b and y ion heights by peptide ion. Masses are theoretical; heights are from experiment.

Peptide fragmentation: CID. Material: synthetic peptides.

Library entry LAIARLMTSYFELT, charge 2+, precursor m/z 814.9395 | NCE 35
-----
755.410; 100.0 [b13^2]
698.868; 79.6 [b12^2]
1120.618; 39.8 [b10]
769.475; 29.5 [b7]
1396.729; 27.4 [b12]
870.523; 26.6 [b8]
1267.687; 23.3 [b11]
957.555; 21.9 [b9]
860.404; 10.8 [y7]
672.324; 9.9 [y5]
759.356; 8.3 [y6]
634.347; 8.2 [b11^2]
509.261; 8.0 [y4]
525.351; 5.5 [b5]
638.435; 5.5 [b6]
362.192; 3.8 [y3]
991.444; 2.9 [y8]
560.813; 2.8 [b10^2]
1104.528; 2.1 [y9]
1331.666; 1.5 [y11]
630.818; 1.1 [y10^2]
233.150; 1.1 [y2]
1260.629; 1.1 [y10]
758.397; 0.8 [y13^2]
369.250; 0.5 [b4]
1509.813; 0.5 [b13]
298.213; 0.5 [b3]
1444.750; 0.4 [y12]
479.281; 0.1 [b9^2]
385.241; 0.1 [b7^2]
1515.788; 0.1 [y13]
-----

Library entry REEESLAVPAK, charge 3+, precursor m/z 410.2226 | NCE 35
-----
485.308; 100.0 [y5]
372.680; 46.0 [b6^2]
315.203; 38.8 [y3]
457.733; 37.9 [b8^2]
631.268; 27.0 [b5]
343.216; 21.4 [y7^2]
544.236; 15.5 [b4]
744.352; 15.0 [b6]
299.700; 14.1 [y6^2]
243.158; 13.2 [y5^2]
316.138; 12.9 [b5^2]
598.392; 10.1 [y6]
147.113; 9.0 [y1]
272.622; 8.2 [b4^2]
506.259; 6.0 [b9^2]
414.271; 5.4 [y4]
815.389; 5.1 [b7]
415.194; 4.7 [b3]
541.777; 4.3 [b10^2]
218.150; 3.5 [y2]
685.424; 3.4 [y7]
158.105; 3.4 [y3^2]
536.780; 2.9 [y10^2]
286.151; 2.6 [b2]
472.258; 2.4 [y9^2]
208.100; 0.6 [b3^2]
943.509; 0.1 [y9]
-----

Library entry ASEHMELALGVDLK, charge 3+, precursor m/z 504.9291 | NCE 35
-----
531.314; 100.0 [y5]
491.737; 75.6 [b9^2]
435.195; 34.4 [b8^2]
644.398; 34.0 [y6]
869.382; 31.4 [b8]
322.703; 21.2 [y6^2]
520.247; 16.4 [b10^2]
474.292; 13.5 [y4]
627.295; 10.9 [b12^2]
399.676; 9.8 [b7^2]
798.345; 9.7 [b7]
715.435; 8.1 [y7]
260.197; 7.9 [y2]
358.221; 7.2 [y7^2]
677.855; 5.4 [y12^2]
375.224; 4.0 [y3]
685.261; 3.2 [b6]
569.782; 3.1 [b11^2]
414.763; 2.4 [y8^2]
556.218; 2.4 [b5]
288.119; 1.6 [b3]
479.284; 1.6 [y9^2]
343.134; 1.5 [b6^2]
982.466; 1.3 [b9]
721.371; 1.3 [y13^2]
683.837; 1.2 [b13^2]
828.519; 1.1 [y8]
1039.488; 0.6 [b10]
425.178; 0.5 [b4]
613.334; 0.5 [y11^2]
266.160; 0.4 [y5^2]
147.113; 0.4 [y1]
159.076; 0.3 [b2]
213.093; 0.1 [b4^2]
957.562; 0.1 [y9]
1253.583; 0.1 [b12]
1088.602; 0.1 [y10]
188.116; 0.1 [y3^2]
-----

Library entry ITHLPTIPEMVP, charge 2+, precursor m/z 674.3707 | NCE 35
-----
616.839; 100.0 [b11^2]
1232.671; 24.0 [b11]
572.275; 12.9 [y5]
567.305; 11.1 [y10^2]
776.466; 10.6 [b7]
617.829; 7.7 [y11^2]
1133.602; 5.1 [y10]
465.282; 2.0 [b4]
883.459; 1.9 [y8]
562.335; 1.4 [b5]
437.263; 1.0 [b8^2]
501.785; 0.9 [b9^2]
1234.650; 0.7 [y11]
996.543; 0.6 [y9]
215.139; 0.5 [y2]
685.359; 0.5 [y6]
786.407; 0.3 [y7]
352.198; 0.3 [b3]
332.195; 0.2 [b6^2]
873.519; 0.2 [b8]
-----

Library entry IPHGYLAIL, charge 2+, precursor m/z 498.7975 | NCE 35
-----
433.250; 100.0 [b8^2]
752.409; 67.4 [b7]
865.493; 64.2 [b8]
245.186; 13.7 [y2]
376.708; 13.6 [b7^2]
681.372; 6.4 [b6]
568.288; 3.6 [b5]
429.307; 2.9 [y4]
316.223; 1.0 [y3]
348.203; 1.0 [b3]
883.504; 0.7 [y8]
211.144; 0.7 [b2]
393.729; 0.6 [y7^2]
405.224; 0.6 [b4]
649.392; 0.5 [y6]
341.190; 0.3 [b6^2]
786.451; 0.3 [y7]
592.370; 0.2 [y5]
203.116; 0.1 [b4^2]
-----

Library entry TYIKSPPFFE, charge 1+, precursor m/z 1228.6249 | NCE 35
-----
636.303; 100.0 [y5]
723.335; 17.9 [y6]
1081.572; 17.3 [b9]
851.430; 9.9 [y7]
539.250; 7.8 [y4]
593.329; 5.3 [b5]
964.514; 5.1 [y8]
934.503; 4.4 [b8]
690.382; 2.0 [b6]
506.297; 1.7 [b4]
378.202; 1.1 [b3]
787.435; 0.4 [b7]
442.197; 0.3 [y3]
1127.577; 0.2 [y9]
-----

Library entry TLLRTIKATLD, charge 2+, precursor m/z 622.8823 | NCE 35
-----
556.364; 100.0 [b10^2]
547.309; 52.4 [y5]
897.588; 50.7 [b8]
698.456; 45.8 [b6]
826.551; 43.3 [b7]
499.821; 27.7 [b9^2]
585.372; 19.9 [b5]
998.636; 17.6 [b9]
572.358; 14.9 [y10^2]
484.324; 14.6 [b4]
515.816; 14.3 [y9^2]
247.129; 12.1 [y2]
449.298; 12.0 [b8^2]
215.139; 11.6 [b2]
419.214; 5.9 [y4]
761.440; 5.0 [y7]
1030.625; 4.9 [y9]
660.393; 3.5 [y6]
917.541; 3.2 [y8]
348.177; 3.1 [y3]
459.274; 2.9 [y8^2]
381.224; 2.5 [y7^2]
328.223; 1.8 [b3]
1111.720; 1.6 [b10]
274.158; 1.2 [y5^2]
330.700; 1.1 [y6^2]
1143.710; 0.6 [y10]
293.190; 0.3 [b5^2]
-----